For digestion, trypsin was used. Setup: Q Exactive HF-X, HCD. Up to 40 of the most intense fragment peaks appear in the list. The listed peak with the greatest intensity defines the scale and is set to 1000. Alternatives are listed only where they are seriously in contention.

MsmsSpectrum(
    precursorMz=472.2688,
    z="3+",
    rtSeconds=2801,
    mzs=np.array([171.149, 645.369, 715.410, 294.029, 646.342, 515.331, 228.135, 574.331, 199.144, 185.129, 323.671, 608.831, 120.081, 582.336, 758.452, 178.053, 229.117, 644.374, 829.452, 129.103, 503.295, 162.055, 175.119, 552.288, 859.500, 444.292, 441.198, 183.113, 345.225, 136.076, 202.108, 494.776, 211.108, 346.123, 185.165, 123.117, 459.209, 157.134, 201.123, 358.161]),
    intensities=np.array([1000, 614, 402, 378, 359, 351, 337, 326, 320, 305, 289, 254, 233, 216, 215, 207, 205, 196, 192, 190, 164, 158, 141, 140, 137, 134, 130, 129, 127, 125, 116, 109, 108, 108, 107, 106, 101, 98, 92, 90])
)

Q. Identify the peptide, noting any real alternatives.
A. VVLDETLAAAERK
Match confidence: very high, 99%
Lower-ranked matches: nothing close

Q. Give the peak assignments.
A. 171.149 a2 | 645.369 y6 | 574.331 y5 | 199.144 b2 | 608.831 y11^2+ | 758.452 y7 | 129.103 y1-H2O | 503.295 y4 | 552.288 y10^2+ | 859.500 y8 | 494.776 y9^2+ | 346.123 internal DET | 459.209 internal LDET | 358.161 internal LDE
Probably mixed in: INAEAVLGR (2+, m/z 471.77): 175.119 y1 | 228.135 b2 | 345.225 y3 | 444.292 y4 | 515.331 y5 | 644.374 y6 | 715.410 y7 | 829.452 y8